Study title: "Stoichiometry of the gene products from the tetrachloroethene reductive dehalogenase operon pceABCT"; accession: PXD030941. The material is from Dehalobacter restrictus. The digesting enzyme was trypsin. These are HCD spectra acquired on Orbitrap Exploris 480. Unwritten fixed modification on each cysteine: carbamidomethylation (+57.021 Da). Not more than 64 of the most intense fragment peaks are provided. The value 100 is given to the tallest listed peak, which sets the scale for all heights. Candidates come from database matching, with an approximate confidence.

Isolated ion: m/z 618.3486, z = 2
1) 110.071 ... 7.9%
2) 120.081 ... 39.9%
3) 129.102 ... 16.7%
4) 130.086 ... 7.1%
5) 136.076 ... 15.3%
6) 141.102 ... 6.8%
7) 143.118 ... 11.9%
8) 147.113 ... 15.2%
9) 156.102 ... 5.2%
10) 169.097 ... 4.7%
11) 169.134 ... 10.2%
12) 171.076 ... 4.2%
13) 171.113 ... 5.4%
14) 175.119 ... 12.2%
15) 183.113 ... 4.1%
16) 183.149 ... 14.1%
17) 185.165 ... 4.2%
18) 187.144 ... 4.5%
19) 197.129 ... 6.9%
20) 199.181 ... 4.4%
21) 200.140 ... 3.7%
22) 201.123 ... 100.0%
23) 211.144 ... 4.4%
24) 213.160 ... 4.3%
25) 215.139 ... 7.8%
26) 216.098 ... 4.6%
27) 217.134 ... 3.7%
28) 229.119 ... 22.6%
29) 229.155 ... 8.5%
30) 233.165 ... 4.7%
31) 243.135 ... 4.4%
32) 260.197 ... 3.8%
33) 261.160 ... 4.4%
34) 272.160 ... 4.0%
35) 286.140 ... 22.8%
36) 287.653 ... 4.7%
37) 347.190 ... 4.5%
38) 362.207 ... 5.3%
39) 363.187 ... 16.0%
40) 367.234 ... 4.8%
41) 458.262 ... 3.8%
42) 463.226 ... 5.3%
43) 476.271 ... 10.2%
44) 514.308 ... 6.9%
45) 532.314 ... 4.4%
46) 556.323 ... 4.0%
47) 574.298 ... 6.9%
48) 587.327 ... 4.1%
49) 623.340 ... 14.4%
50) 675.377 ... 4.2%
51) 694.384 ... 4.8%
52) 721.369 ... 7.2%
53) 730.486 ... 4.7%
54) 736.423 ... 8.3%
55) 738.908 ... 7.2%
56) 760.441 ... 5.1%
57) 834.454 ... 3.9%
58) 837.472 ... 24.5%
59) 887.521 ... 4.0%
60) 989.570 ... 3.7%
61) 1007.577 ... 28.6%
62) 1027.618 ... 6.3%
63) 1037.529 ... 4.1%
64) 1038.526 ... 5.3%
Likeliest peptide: DIGLTLFISEK - very strong
Chemical formula: C57H94N12O18; Theoretical neutral mass: 1234.6809 Da; Share of listed intensity explained: 63%; Cleavages seen: 8 of 10; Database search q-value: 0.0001; Source protein: Stage 0 sporulation protein A homolog (GQ588_07480, A0A857DJ37); Location: 168-178; Observed mass: 1234.683 Da; Order taken from the database: D1-I2, S9-E10
Fragment ions:
- 201.123: a2
- 120.081: imm(F)
- 1007.577: y9
- 837.472: y7
- 286.140: b3
- 229.119: b2
- 129.102: y1-H2O
- 363.187: y3
- 147.113: y1
- 623.340: y5
- 143.118: int IG-CO
- 476.271: y4
- 736.423: y6
- 215.139: int LT
- 130.086: y1-NH3
- 197.129: int LT-H2O
- 171.113: int IG
- 362.207: int TLF
- 233.165: int LF-CO
- 187.144: int LT-CO
- 261.160: int LF
- 272.160: int GLT
- 458.262: y4-H2O
- 989.570: y9-H2O